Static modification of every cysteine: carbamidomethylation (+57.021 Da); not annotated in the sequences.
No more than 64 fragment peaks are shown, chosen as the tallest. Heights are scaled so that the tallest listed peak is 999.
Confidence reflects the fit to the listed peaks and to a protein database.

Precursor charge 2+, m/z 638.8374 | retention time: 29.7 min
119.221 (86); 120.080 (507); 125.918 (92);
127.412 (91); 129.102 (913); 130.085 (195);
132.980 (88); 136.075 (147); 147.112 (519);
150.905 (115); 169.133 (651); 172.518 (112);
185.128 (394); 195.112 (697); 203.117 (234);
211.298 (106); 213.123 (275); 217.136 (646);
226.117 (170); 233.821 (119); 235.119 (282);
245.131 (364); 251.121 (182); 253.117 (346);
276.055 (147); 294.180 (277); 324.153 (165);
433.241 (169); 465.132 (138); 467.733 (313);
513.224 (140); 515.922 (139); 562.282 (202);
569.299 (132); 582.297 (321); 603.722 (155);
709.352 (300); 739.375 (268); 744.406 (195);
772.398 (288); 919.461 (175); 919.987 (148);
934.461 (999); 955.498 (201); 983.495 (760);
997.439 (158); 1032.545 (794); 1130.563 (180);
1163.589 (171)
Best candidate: LMLEREPNFK - secure, 99%
PTMs: none
Formula: C57H93N15O16S
Calculated monoisotopic mass: 1275.6645 Da
Precursor mass error: -3.4 ppm
Matched intensity: 46%
Bonds covered: 6 of 9
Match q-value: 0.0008
Protein match: Phospholipid/glycerol acyltransferase (Fjoh_0833, A5FLQ1)
Location: 100-109
Residues the ladder does not order: E4-E6, P7-N8
Matched peaks: F immonium at 120.080 | y(1)-H2O at 129.102 | y(1)-NH3 at 130.085 | y(1) at 147.112 | a(2) at 217.136 | b(2) at 245.131 | y(2) at 294.180 | y(9)++ at 582.297 | a(6) at 744.406 | b(6) at 772.398 | y(7) at 919.461 | a(8) at 955.498 | b(8) at 983.495 | y(8) at 1032.545 | b(9) at 1130.563 | y(9) at 1163.589

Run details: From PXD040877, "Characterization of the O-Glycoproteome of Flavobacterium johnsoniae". The sample comes from Flavobacterium johnsoniae UW101. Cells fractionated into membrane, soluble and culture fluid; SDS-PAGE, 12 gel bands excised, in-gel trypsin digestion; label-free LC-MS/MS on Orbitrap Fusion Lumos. Experimental condition: strain: UW101; extract: SDS-PAGE gel bands, trypsin digest. The protein sample was treated with trypsin for digestion. Which instrument? Orbitrap Fusion Lumos.